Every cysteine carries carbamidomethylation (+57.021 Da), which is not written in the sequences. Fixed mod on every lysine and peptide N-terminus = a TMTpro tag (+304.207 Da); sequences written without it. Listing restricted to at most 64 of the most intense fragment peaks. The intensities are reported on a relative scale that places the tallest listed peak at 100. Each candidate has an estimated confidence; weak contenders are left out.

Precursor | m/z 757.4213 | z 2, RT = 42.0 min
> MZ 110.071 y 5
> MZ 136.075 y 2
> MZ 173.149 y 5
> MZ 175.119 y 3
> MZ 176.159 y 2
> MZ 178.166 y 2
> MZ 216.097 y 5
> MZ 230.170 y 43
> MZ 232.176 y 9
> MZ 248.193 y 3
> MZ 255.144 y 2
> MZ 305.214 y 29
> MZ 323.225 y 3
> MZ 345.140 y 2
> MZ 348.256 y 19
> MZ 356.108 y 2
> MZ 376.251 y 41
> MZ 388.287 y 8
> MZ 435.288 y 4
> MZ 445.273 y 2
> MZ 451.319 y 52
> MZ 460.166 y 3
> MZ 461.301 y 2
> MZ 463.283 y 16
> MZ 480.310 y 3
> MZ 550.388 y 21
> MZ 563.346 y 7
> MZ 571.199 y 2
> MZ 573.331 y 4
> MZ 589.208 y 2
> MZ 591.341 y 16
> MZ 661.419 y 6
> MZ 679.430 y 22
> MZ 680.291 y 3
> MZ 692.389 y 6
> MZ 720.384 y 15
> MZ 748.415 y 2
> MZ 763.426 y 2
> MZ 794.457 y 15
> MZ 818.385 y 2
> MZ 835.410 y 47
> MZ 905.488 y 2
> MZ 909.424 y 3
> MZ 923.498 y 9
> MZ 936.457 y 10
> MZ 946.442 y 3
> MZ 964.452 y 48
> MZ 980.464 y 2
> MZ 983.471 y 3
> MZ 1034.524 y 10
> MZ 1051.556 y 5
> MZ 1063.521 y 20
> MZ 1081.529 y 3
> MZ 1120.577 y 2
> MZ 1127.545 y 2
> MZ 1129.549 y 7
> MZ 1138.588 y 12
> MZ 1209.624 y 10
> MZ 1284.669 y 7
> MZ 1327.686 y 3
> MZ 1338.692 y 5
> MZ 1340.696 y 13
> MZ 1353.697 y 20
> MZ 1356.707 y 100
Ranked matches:
- ASQEDEVK: 99%
Modified residues: only the fixed ones; Molecular formula: C52[13C]14H110N12[15N]4O23; Precursor error: -0.0 ppm; Matched intensity: 62%; Taxon: Mus musculus; Observed mass: 1512.828 Da; Order not shown by the fragments: none
Peak identities:
- y(1), 451.32
- b(6), 964.45
- b(5), 835.41
- b(1), 376.25
- whole tag, 305.21
- y(3), 679.43
- y(2), 550.39
- b(7), 1063.52
- a(1), 348.26
- b(3), 591.34
- b(2), 463.28
- b(4), 720.38
- y(4), 794.46
- y(7), 1138.59
- a(6), 936.46
- y(6)-NH3, 1034.52
- y(5), 923.50
- a(3), 563.35
- y(3)-H2O, 661.42
- a(4), 692.39
- int SQ, 216.10
- y(6), 1051.56
- a(2), 435.29
- b(3)-H2O, 573.33
- int SQED, 460.17
- b(6)-H2O, 946.44
- b(2)-H2O, 445.27
- b(5)-NH3, 818.39
- precursor-H2O²⁺, 748.42
- y(5)-H2O, 905.49
- y(7)-H2O, 1120.58
- int SQE, 345.14

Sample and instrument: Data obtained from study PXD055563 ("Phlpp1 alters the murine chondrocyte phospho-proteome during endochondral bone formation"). The sample material stems from Mus musculus. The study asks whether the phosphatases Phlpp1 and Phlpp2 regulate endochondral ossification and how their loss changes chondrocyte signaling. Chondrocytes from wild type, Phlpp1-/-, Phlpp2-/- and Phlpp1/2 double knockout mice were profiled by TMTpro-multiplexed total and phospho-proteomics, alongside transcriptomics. Sample details: material: chondrocytes; extract: total protein (unenriched); fraction: 03. Enzyme used for proteolysis: trypsin. Data were collected on Orbitrap Fusion Lumos.